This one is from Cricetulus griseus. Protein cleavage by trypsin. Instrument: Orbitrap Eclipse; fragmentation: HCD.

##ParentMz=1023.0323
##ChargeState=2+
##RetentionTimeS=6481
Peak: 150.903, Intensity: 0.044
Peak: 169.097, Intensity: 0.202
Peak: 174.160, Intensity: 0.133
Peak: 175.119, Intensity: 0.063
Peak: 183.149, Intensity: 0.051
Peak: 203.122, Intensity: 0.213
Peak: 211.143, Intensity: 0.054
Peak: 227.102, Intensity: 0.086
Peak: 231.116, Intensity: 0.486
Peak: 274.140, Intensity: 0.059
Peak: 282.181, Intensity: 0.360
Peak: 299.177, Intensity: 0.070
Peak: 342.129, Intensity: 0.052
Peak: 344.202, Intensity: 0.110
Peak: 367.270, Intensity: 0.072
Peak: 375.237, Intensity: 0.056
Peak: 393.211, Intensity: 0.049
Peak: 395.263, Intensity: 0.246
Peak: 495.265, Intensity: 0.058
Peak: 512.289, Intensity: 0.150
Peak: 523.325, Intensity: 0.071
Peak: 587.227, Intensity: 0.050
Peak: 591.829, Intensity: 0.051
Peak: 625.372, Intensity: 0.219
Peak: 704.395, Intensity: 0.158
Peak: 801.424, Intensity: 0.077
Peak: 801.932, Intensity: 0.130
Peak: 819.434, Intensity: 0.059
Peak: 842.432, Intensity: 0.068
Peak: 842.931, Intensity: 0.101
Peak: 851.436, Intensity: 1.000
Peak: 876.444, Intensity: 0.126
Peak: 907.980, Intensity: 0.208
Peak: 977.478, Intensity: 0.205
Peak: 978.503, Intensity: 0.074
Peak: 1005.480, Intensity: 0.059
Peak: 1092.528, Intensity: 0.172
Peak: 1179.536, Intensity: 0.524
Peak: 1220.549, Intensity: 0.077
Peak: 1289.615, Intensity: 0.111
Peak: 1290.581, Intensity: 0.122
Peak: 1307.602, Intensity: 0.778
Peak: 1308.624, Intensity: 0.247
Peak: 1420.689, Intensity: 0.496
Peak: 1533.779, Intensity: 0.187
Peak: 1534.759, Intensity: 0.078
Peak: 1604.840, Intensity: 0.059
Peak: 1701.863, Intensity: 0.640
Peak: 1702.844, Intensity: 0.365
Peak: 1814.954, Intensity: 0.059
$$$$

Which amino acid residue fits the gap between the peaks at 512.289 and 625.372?
The gap equals 113.083 and corresponds to leucine or isoleucine (L/I), which has a residue mass of 113.084.

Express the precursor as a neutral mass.
(m/z − 1.00728) × 2 = 2044.050 Da.

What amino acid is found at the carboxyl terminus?
Arginine, i.e. R.

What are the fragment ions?
175.12  y1 +R
375.24  y3 +VT
704.40  y6 +SLE
819.43  y7 +D
876.44  y8 +G
977.48  y9 +T
1092.53  y10 +D
1179.54  y11 +S
1307.60  y12 +Q
1420.69  y13 +I
1533.78  y14 +L
1604.84  y15 +A
1701.86  y16 +P
851.44  y16++
1814.95  y17 +I
907.98  y17++
231.12  b2 +MV
344.20  b3 +I
512.29  b5 +PA
625.37  b6 +L
801.42  y7-H2O
1289.62  y12-H2O
1290.58  y12-NH3
842.43  y16-H2O++
842.93  y16-NH3++
203.12  a2
169.10  int. PA
183.15  int. IP-CO
211.14  int. IP
282.18  int. IPA
395.26  int. IPAL
523.33  int. PALIQ

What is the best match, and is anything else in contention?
{"MVIPALIQSDTGDSLEVTR": "99%"}